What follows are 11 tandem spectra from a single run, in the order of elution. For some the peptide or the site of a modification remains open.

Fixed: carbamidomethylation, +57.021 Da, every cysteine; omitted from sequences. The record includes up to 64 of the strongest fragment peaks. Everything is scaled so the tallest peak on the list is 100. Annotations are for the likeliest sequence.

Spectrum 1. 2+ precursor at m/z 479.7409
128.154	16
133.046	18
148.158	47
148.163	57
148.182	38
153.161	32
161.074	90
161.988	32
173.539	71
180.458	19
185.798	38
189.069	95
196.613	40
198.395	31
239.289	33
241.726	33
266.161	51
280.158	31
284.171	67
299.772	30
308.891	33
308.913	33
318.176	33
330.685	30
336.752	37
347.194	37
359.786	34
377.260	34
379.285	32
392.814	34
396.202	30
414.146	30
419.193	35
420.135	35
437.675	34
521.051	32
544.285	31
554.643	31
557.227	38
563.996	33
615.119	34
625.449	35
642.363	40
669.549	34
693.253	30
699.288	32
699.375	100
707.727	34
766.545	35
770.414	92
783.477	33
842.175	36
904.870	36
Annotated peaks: y2 (284.171), y7 (699.375), y8 (770.414), b2 (189.069), y2-H2O (266.161), a2 (161.074)
Ranking:
* GMAGGTSLHK 90%
Modified residues: none
Backbone bonds with an ion: 3 of 9

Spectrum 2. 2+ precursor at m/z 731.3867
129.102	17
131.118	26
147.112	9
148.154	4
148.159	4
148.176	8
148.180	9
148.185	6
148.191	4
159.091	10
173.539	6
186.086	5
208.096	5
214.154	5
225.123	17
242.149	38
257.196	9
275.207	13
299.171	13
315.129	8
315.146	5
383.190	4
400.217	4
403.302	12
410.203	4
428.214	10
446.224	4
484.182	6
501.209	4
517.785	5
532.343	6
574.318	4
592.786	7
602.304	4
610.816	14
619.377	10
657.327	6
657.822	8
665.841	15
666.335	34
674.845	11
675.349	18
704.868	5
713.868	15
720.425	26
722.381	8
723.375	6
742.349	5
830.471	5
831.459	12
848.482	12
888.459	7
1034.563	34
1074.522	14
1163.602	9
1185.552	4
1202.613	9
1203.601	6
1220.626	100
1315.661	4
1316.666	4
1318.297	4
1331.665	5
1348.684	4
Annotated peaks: y1 (147.112), y2 (275.207), y3 (403.302), y4 (532.343), y5 (619.377), y6 (720.425), y7 (848.482), y8 (1034.563), y8²⁺ (517.785), y9 (1163.602), y10 (1220.626), y10²⁺ (610.816), y11 (1348.684), y11²⁺ (674.845), b2 (242.149), b3 (299.171), b4 (428.214), b6 (742.349), b11 (1315.661), y1-H2O (129.102), y2-H2O (257.196), y7-H2O (830.471), y7-NH3 (831.459), y10-H2O (1202.613), y10-NH3 (1203.601), y10-NH3²⁺ (602.304), y11-NH3 (1331.665), y11-H2O²⁺ (665.841), y11-NH3²⁺ (666.335), b2-NH3 (225.123), b4-H2O (410.203), a2 (214.154), a4 (400.217), p-H2O²⁺ (722.381), internal-QG (186.086), internal-QGE (315.129), internal-WQ (315.146), internal-TSEK (446.224), internal-QGEW (501.209), immonium W (159.091), y11²⁺+i (675.349), b11+i (1316.666)
Ranking:
* IQGEWQTSEKKK 99%
Modified residues: none
Backbone bonds with an ion: 11 of 11

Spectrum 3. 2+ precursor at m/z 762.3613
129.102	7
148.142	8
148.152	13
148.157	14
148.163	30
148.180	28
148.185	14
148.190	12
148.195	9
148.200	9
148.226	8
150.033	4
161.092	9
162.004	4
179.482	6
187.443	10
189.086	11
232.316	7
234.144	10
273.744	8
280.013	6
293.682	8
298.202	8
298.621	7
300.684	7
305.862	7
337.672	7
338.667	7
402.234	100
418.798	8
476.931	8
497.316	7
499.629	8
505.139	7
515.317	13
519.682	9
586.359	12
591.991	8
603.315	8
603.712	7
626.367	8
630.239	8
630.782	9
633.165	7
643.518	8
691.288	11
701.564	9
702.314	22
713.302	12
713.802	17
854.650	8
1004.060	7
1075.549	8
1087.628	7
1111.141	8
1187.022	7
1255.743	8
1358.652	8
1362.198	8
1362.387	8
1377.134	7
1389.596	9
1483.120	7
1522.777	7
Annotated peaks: y2 (234.144), y4 (402.234), y5 (515.317), y6 (586.359), b2 (189.086), y1-H2O (129.102), a2 (161.092)
Ranking:
* STSSSSSENAAIPASK 90%
Modified residues: none
Backbone bonds with an ion: 5 of 15

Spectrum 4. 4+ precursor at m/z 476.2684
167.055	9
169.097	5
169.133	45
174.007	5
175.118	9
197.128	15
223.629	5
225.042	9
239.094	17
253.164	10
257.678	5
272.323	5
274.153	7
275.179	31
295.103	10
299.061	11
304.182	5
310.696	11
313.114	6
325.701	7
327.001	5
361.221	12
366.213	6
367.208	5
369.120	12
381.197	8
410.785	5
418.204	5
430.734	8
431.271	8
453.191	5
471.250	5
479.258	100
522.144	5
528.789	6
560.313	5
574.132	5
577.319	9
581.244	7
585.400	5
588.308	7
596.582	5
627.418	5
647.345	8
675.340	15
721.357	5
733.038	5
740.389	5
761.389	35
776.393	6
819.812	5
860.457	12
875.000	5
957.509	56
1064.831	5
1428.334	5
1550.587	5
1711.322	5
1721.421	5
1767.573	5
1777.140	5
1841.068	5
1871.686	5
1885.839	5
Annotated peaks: y1 (175.118), y3 (431.271), y4 (560.313), y5 (647.345), y6 (761.389), y6²⁺ (381.197), y7 (860.457), y7²⁺ (430.734), y8 (957.509), y8²⁺ (479.258), y9²⁺ (528.789), y10²⁺ (577.319), b3 (367.208), b4-H2O²⁺ (223.629), b7-H2O²⁺ (366.213), internal-AP (169.097), internal-PV-CO (169.133), internal-PV (197.128)
Ranking:
* HKTPITAPVPVNSEKQR 99%
Modified residues: none
Backbone bonds with an ion: 10 of 16

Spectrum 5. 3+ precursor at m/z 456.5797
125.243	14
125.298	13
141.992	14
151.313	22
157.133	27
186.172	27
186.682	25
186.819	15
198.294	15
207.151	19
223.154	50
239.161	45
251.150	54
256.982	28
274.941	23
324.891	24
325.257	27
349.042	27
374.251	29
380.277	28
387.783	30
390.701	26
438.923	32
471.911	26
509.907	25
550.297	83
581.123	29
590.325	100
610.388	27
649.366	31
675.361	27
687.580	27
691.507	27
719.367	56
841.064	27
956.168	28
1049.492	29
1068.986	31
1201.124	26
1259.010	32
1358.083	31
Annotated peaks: y3 (374.251), y5 (590.325), y6 (719.367), b2 (251.150), b5 (550.297), b6 (649.366), a2 (223.154)
Ranking:
* HIAIDVETDRAK 90%
Modified residues: none
Backbone bonds with an ion: 5 of 11

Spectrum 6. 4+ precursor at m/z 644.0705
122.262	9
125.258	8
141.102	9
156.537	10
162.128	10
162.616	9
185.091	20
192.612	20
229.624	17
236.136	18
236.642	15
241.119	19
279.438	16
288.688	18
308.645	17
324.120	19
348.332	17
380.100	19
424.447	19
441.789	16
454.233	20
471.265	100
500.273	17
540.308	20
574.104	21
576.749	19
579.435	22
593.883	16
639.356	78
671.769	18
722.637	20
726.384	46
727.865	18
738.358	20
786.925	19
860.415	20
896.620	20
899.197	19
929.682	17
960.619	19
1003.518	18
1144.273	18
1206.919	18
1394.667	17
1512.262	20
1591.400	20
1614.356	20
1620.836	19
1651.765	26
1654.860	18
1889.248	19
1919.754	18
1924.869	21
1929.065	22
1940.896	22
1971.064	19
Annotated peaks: y4 (471.265), y4²⁺ (236.136), y6 (639.356), y7 (726.384), b2 (185.091), b16²⁺ (860.415), b7-H2O (738.358)
Ranking:
* SPLYAHSPAPYAHQQAQSPAPQAR 60%

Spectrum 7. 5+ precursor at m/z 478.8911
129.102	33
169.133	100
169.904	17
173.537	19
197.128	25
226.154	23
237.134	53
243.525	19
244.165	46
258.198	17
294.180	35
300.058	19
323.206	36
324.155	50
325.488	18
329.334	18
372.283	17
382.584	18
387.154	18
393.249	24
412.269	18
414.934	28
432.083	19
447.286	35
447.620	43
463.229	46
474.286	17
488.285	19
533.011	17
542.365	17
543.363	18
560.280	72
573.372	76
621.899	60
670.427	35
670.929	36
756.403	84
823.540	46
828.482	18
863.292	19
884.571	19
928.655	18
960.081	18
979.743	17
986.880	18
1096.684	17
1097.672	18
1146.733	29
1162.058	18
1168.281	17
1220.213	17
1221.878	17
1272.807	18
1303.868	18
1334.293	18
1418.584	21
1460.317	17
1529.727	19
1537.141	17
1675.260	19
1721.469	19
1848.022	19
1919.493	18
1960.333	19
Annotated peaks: y2 (244.165), y5 (542.365), y8 (823.540), y8²⁺ (412.269), y11²⁺ (573.372), y11³⁺ (382.584), y12²⁺ (621.899), y12³⁺ (414.934), y13²⁺ (670.427), y13³⁺ (447.286), b2 (237.134), b4 (463.229), b5 (560.280), b7 (756.403), y1-H2O (129.102), y2-H2O (226.154), internal-PPV (294.180), internal-PPK (323.206), internal-PEP (324.155), internal-PPVV (393.249), internal-PVPPP (488.285), y13³⁺+i (447.620), y13²⁺+i (670.929)
Ranking:
* VHPEPPVVPVPPPPKPAIVKAPK 90%
Modified residues: none
Backbone bonds with an ion: 10 of 22

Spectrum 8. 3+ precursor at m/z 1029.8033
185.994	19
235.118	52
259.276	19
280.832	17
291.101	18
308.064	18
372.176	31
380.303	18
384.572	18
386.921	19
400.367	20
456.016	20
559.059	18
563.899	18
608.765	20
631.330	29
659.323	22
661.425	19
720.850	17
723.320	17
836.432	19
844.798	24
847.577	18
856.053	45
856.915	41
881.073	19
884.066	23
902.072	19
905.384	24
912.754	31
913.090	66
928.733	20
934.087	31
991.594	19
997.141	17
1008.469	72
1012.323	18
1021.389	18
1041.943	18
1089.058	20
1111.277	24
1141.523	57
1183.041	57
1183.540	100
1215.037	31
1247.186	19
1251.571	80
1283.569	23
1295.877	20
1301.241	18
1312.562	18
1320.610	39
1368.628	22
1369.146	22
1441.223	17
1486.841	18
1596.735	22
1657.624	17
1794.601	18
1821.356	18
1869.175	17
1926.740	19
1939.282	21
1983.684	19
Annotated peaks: y17²⁺ (856.915), y22²⁺ (1141.523), y23²⁺ (1215.037), y24²⁺ (1283.569), y26³⁺ (934.087), b6 (659.323), y16-NH3 (1596.735), y23-CH4SO²⁺ (1183.041), y24-CH4SO²⁺ (1251.571), a6 (631.330), p-CH4SO³⁺ (1008.469), y23-CH4SO²⁺+i (1183.540)
Ranking:
* SSLPHHM[Oxidation]GGYYEVGYGGRDATFGLSAGER 60%

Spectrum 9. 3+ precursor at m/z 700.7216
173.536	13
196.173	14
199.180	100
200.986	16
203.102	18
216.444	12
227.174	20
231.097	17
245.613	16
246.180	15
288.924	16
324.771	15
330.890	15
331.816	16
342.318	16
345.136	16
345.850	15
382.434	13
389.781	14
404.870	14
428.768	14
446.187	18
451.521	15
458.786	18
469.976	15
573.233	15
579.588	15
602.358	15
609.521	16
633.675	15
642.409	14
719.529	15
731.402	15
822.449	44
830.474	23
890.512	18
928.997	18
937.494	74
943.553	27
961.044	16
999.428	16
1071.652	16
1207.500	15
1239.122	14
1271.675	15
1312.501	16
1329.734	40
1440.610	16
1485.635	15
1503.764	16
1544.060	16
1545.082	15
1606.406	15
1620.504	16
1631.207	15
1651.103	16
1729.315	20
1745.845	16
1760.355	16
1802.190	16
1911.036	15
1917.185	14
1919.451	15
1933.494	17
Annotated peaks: y2 (246.180), y5 (602.358), y6 (731.402), y7 (830.474), y8 (943.553), y9 (1071.652), y11 (1329.734), y14²⁺ (822.449), y16²⁺ (937.494), b2 (227.174), a2 (199.180), internal-TEN (345.136), internal-TENT (446.187)
Ranking:
* LITENTVEEKIVERAEVK 99%
Modified residues: none
Backbone bonds with an ion: 9 of 17

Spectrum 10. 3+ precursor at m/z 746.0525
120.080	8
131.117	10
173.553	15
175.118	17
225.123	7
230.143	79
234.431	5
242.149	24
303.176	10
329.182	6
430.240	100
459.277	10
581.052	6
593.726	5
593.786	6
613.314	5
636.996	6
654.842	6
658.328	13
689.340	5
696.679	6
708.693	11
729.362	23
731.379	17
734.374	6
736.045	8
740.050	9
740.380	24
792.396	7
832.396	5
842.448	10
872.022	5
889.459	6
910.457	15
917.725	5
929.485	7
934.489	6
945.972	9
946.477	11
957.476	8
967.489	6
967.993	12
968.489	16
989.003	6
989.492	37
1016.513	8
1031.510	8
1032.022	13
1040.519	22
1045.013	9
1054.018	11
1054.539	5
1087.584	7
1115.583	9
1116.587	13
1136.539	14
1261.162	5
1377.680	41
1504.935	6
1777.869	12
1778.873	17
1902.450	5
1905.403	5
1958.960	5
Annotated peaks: y1 (175.118), y2 (303.176), y3 (459.277), y3²⁺ (230.143), y7²⁺ (430.240), y13²⁺ (792.396), b2 (242.149), b3 (329.182), b8 (929.485), b9 (1016.513), b10 (1115.583), b12 (1377.680), b12²⁺ (689.340), b16 (1777.869), b17²⁺ (967.489), b18²⁺ (1031.510), y5-NH3 (658.328), y6-NH3 (729.362), y7-NH3 (842.448), y8-NH3 (957.476), y15-NH3²⁺ (910.457), y16-NH3²⁺ (945.972), y17-H2O²⁺ (989.003), y17-NH3²⁺ (989.492), b2-NH3 (225.123), a10 (1087.584), p-H2O³⁺ (740.050), p-NH3³⁺ (740.380), immonium F (120.080), y16-NH3²⁺+i (946.477), b17²⁺+i (967.993), b17²⁺+2i (968.489), b16+i (1778.873)
Ranking:
* IQSAPRFESVFDLATDRQR 99%
Modified residues: none
Backbone bonds with an ion: 10 of 18

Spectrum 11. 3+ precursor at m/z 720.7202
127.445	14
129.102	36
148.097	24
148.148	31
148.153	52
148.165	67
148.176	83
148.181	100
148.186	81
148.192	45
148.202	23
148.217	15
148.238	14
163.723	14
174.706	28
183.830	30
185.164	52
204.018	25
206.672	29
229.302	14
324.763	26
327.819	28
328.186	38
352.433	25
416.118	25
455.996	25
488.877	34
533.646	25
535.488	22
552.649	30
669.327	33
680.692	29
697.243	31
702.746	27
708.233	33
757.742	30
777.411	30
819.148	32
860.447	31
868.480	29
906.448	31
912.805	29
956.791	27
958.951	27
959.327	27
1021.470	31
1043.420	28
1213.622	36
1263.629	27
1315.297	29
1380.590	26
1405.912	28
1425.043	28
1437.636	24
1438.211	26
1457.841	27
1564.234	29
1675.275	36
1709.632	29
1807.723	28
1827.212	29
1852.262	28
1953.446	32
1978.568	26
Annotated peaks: y6 (777.411), y7 (906.448), y8 (1021.470), y10 (1263.629), y14²⁺ (860.447), b3 (328.186), a2 (185.164)
Ranking:
* LVDIKSQLNKDEMLNMIR 90%
Modified residues: none
Backbone bonds with an ion: 6 of 17

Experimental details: The protein sample was treated with trypsin for digestion. The spectra were recorded on Orbitrap Fusion.